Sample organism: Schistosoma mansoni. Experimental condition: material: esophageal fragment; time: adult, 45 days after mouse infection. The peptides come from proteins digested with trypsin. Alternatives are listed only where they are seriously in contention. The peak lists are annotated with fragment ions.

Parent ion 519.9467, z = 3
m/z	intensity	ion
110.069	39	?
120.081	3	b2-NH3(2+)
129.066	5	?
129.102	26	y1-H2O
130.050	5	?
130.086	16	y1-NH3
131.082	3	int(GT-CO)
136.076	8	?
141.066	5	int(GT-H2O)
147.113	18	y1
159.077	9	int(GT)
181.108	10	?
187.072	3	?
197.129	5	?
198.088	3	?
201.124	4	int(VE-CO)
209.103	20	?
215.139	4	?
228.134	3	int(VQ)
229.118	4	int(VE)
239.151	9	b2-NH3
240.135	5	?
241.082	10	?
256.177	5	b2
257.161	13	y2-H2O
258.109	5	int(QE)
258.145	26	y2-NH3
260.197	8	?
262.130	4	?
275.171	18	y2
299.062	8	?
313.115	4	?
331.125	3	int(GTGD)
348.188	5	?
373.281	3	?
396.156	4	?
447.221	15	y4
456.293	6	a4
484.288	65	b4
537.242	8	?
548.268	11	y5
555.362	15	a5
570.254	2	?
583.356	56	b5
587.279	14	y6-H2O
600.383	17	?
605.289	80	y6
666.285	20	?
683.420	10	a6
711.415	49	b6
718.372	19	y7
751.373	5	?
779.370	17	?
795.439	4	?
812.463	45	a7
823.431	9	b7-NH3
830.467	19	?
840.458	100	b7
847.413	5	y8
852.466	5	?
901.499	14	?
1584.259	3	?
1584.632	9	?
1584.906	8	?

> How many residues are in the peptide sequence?
14 residues long.

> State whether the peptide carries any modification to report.
No reportable modification.

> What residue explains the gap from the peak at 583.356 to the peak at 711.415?
Taking the difference yields 128.059, in agreement with glutamine (Q), residue mass 128.059.

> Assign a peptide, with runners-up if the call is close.
VRVEVQEIGTGDQK (high)

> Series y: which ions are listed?
y1, y2, y4, y5, y6, y7 and y8.